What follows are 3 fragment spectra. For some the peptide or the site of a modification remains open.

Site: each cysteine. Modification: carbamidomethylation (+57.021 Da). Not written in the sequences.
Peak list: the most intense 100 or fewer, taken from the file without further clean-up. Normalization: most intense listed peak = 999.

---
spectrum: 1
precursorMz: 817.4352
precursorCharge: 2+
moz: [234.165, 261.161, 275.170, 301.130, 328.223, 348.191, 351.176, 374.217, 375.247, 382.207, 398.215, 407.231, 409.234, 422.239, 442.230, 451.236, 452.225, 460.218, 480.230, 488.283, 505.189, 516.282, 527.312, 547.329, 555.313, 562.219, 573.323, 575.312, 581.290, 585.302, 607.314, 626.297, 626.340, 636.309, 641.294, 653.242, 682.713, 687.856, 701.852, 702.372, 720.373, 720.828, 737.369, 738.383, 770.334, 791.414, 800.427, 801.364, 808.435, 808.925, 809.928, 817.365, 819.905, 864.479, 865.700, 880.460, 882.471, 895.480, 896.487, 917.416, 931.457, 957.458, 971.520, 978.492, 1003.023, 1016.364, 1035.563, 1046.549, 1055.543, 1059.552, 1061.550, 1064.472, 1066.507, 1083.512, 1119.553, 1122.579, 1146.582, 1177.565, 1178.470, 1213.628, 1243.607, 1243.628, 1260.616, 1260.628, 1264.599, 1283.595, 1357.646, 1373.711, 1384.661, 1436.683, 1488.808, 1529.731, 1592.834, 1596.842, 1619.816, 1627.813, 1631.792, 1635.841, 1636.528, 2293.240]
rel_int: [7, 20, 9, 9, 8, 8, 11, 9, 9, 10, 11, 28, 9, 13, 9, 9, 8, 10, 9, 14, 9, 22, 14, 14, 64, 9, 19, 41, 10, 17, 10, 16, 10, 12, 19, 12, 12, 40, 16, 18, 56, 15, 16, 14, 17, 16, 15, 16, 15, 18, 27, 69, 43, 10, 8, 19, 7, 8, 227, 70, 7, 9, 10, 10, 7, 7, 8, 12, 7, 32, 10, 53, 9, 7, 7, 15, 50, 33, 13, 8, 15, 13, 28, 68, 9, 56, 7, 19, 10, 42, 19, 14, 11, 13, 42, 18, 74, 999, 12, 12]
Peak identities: y2 +QK 275.170 | y3 +F 422.239 | y4 +Y 585.302 | y6 +PK[hydroxyisobutyryl] 896.487 | y7 +Y 1059.552 | y8 +S 1146.582 | y9 +N 1260.628 | y10 +I 1373.711 | b2 +FI 261.161 | b4 +IN 488.283 | b5 +S 575.312 | b6 +Y 738.383 | y9-NH3 1243.607 | b6-H2O 720.373 | b8-H2O++ 516.282 | precursor-H2O++ 808.435 | precursor-NH3++ 808.925
Peptide candidates:
* FIINSYPK[hydroxyisobutyryl]YFQK (strong)
Calculated mass: 1632.8552 Da
Mass error: +0.4 ppm
Bonds covered: 8 of 11
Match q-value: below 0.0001

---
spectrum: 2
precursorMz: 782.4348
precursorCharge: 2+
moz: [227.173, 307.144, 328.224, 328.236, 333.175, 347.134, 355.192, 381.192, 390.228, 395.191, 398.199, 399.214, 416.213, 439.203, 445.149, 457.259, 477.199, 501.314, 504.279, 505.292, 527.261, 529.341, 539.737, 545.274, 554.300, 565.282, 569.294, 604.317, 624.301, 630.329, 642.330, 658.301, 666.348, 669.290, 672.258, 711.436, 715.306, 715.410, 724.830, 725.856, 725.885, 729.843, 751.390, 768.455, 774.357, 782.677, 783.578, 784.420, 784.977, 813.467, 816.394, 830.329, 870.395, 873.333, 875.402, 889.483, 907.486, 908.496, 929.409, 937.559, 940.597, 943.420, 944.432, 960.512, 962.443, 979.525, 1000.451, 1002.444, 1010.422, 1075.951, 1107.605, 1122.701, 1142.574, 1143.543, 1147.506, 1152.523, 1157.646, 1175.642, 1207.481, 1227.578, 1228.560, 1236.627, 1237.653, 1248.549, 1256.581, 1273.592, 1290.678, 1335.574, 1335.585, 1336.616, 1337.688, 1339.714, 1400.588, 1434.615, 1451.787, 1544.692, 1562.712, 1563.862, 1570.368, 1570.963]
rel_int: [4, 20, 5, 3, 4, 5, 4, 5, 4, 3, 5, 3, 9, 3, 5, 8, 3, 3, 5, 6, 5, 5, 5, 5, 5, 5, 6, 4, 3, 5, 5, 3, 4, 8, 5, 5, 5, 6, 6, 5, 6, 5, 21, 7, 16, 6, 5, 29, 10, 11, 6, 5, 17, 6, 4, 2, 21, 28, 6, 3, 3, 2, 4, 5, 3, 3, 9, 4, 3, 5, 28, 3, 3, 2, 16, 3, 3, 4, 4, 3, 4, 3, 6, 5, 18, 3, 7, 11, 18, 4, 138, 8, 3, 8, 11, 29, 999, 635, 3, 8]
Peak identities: y3 +DKK 390.228 | y5 +DV 604.317 | y6 +F 751.390 | y8 +GV 907.486 | y9 +K[Lactyl] 1107.605 | y9++ 554.300 | y10 +E 1236.627 | y11 +T 1337.688 | y12++ +I 725.885 | b2 +II 227.173 | b3 +T 328.224 | b4 +E 457.259 | b7 +K[Lactyl]GV 813.467 | y8-H2O 889.483 | precursor 1563.862
Peptide candidates:
* IITEK[Lactyl]GVFDVDKK (weak)

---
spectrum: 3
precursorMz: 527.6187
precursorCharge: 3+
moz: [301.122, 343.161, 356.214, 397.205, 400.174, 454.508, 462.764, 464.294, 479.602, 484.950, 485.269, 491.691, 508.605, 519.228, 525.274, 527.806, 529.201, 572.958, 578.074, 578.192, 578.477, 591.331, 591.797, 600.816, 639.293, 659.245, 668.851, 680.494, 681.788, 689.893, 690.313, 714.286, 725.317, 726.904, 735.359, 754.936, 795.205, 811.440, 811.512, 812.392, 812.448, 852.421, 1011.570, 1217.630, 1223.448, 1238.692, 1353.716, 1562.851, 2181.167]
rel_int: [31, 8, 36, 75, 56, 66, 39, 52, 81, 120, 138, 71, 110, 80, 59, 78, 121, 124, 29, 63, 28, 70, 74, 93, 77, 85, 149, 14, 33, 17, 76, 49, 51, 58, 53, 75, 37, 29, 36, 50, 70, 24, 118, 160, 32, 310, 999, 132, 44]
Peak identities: y6 811.440 | y7++ +I 462.764 | y8 +S 1011.570 | y10++ +GL 591.331 | y11 +G 1238.692 | y12 +D 1353.716 | y13++ +V 726.904 | b4 343.161 | y12-NH3++ 668.851
Peptide candidates:
* GAVDGGLSIPHSTK[hydroxyisobutyryl]R (strong)
Calculated mass: 1579.8318 Da
Mass error: +1.5 ppm
Bonds covered: 7 of 14
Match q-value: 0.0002

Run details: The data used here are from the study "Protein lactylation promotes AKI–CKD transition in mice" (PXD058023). Species of origin: Mus musculus. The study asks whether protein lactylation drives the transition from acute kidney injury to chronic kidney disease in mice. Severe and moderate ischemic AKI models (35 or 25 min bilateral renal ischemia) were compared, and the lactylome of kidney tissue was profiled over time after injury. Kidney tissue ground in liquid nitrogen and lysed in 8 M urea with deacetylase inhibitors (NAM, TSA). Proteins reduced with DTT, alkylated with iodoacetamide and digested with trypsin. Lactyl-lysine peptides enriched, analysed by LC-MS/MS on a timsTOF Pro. enzyme=trypsin. The instrument in this experiment was timsTOF Pro. Fragments with a clear isotope pattern were recalculated as singly charged ions.